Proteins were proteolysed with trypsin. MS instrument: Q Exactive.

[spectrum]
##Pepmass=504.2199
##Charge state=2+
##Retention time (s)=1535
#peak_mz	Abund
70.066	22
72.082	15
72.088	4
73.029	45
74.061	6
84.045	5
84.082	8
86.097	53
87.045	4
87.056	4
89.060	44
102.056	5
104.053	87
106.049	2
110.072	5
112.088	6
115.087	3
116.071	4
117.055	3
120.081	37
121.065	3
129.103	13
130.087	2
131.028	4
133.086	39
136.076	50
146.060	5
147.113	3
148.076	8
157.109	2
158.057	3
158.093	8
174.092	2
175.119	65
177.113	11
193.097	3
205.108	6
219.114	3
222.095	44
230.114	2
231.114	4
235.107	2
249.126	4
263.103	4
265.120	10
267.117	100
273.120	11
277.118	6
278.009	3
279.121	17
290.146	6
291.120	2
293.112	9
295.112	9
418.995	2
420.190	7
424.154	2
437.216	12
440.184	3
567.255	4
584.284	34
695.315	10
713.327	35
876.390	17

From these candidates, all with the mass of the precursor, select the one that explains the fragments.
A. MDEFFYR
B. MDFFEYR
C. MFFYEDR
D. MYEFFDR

Answer: D
The matched b and y ions number 2 for A, 2 for B, 4 for C and 8 for D.

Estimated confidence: near certain, 99%
Assigned peaks: 84.045 imm E-18 | 102.056 imm E | 104.053 imm M | 112.088 imm R-17 | 120.081 imm F | 136.076 imm Y | 157.109 y1-18 | 158.093 y1-17 | 175.119 y1 | 235.107 FD-28 internal | 249.126 EF-28 internal | 263.103 FD internal | 265.120 YE-28 internal | 267.117 a2 | 273.120 y2-17 | 277.118 EF internal | 290.146 y2 | 293.112 YE internal | 295.112 b2 | 420.190 y3-17 | 424.154 b3 | 437.216 y3 | 440.184 YEF internal | 567.255 y4-17 | 584.284 y4 | 695.315 y5-18 | 713.327 y5 | 876.390 y6